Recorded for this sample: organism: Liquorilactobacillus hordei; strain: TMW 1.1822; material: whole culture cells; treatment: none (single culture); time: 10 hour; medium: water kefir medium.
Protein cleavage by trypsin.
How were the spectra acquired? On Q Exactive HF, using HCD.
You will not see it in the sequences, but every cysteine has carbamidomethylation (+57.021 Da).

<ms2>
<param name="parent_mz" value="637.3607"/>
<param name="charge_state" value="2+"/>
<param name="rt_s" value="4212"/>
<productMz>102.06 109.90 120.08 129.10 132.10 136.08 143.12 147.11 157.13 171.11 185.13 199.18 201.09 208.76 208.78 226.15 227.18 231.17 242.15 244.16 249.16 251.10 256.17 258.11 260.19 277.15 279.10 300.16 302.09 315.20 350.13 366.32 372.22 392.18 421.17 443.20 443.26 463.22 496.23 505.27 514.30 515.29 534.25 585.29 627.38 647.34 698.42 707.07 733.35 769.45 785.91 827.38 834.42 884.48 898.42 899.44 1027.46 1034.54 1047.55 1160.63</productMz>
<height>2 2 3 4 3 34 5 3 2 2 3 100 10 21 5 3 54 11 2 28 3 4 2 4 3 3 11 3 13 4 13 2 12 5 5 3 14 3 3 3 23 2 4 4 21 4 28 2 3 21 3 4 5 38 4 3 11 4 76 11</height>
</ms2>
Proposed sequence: ILYDAAIAAGAPK [almost certain, 99%]
PTMs: none
Calculated mass: 1272.7078 Da
Mass error: -0.7 ppm
Source protein: Aldehyde-alcohol dehydrogenase (BSQ49_09535, A0A3Q8CY04)
Taxon: Liquorilactobacillus hordei
Precursor neutral mass: 1272.707 Da
Order not fixed by the main ion series: none
Assigned peaks: 147.11 is y1 +K, 244.16 is y2 +P, 315.20 is y3 +A, 372.22 is y4 +G, 443.26 is y5 +A, 514.30 is y6 +A, 627.38 is y7 +I, 698.42 is y8 +A, 769.45 is y9 +A, 884.48 is y10 +D, 1047.55 is y11 +Y, 1160.63 is y12 +L, 227.18 is b2 +IL, 505.27 is b4 +YD, 647.34 is b6 +AA, 129.10 is y1-H2O, 226.15 is y2-H2O, 199.18 is a2, 157.13 is int(AI-CO), 185.13 is int(AI), 249.16 is int(LY-CO), 251.10 is int(YD-CO), 256.17 is int(AAI), 258.11 is int(DAA), 277.15 is int(LY), 279.10 is int(YD), 350.13 is int(YDA), 392.18 is int(LYD), 421.17 is int(YDAA), 463.22 is int(LYDA), 136.08 is Imm-Y